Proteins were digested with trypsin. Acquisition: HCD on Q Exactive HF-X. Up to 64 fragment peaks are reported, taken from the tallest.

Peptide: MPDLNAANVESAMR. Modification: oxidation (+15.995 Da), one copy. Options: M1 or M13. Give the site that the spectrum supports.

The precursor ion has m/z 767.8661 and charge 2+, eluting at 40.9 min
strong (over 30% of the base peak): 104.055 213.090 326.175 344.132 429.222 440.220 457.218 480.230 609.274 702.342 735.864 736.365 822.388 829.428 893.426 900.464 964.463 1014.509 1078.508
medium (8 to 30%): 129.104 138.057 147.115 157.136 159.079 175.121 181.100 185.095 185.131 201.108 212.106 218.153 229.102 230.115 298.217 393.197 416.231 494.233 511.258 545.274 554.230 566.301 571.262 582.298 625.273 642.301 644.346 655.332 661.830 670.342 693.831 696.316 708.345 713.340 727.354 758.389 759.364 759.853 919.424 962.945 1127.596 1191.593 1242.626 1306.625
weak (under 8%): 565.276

The site is M13, that is, MPDLNAANVESAM[Oxidation]R. A fit to b3 at 344.132, y8 at 893.426 and y10 at 1078.508 is obtained with M13 and not with M1.

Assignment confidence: almost certain, 99%
Marked peaks:
  175.121 y1
  393.197 y3
  480.230 y4
  609.274 y5
  708.345 y6
  822.388 y7
  893.426 y8
  964.463 y9
  1078.508 y10
  1191.593 y11
  1306.625 y12
  702.342 y13^2
  229.102 b2
  344.132 b3
  457.218 b4
  571.262 b5
  642.301 b6
  713.340 b7
  416.231 y4-64
  545.274 y5-64
  644.346 y6-64
  758.389 y7-64
  829.428 y8-64
  900.464 y9-64
  1014.509 y10-64
  1127.596 y11-64
  1242.626 y12-64
  670.342 y13-64^2
  693.831 y13-17^2
  554.230 b5-17
  625.273 b6-17
  696.316 b7-17
  201.108 a2
  429.222 a4
  735.864 parent-64^2
  159.079 internal SA
  185.095 internal PD-28
  213.090 internal PD
  326.175 internal PDL
  440.220 internal PDLN
  511.258 internal PDLNA
  582.298 internal PDLNAA
  104.055 imm. M
  736.365 parent-64^2 iso1